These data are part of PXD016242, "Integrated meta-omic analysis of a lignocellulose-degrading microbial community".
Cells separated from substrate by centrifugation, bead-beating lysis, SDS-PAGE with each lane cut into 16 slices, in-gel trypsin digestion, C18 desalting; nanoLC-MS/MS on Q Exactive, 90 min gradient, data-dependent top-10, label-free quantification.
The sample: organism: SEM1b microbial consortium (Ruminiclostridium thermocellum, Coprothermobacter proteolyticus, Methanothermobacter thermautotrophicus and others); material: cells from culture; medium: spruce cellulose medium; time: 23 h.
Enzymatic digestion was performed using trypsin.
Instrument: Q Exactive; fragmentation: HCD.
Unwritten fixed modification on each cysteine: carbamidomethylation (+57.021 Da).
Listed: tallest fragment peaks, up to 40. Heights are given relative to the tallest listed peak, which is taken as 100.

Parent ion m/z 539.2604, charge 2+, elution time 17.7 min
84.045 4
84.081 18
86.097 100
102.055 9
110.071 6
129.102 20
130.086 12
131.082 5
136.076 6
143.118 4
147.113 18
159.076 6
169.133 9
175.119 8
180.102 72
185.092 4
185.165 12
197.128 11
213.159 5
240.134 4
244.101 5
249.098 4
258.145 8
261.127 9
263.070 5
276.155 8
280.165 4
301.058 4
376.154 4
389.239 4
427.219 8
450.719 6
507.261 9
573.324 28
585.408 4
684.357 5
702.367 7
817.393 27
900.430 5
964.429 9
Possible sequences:
- LM[Oxidation]DEPSLEK 0.99
Mods: oxidation on M2
Mass error: +0.3 ppm
Backbone bonds with an ion: 7 of 8
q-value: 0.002
Order taken from the database: P5-S6
Annotation: 84.045 = imm(E-H2O) | 84.081 = imm(K-NH3) | 86.097 = imm(L/I) | 102.055 = imm(E) | 129.102 = y1-H2O | 130.086 = y1-NH3 | 147.113 = y1 | 185.092 = int PS | 197.128 = b2-CH4SO | 258.145 = y2-H2O | 261.127 = b2 | 263.070 = int M[Oxidation]D | 276.155 = y2 | 376.154 = b3 | 389.239 = y3 | 427.219 = int EPSL | 507.261 = prec-CH4SO++ | 573.324 = y5 | 684.357 = y6-H2O | 702.367 = y6 | 817.393 = y7 | 900.430 = y8-CH4SO | 964.429 = y8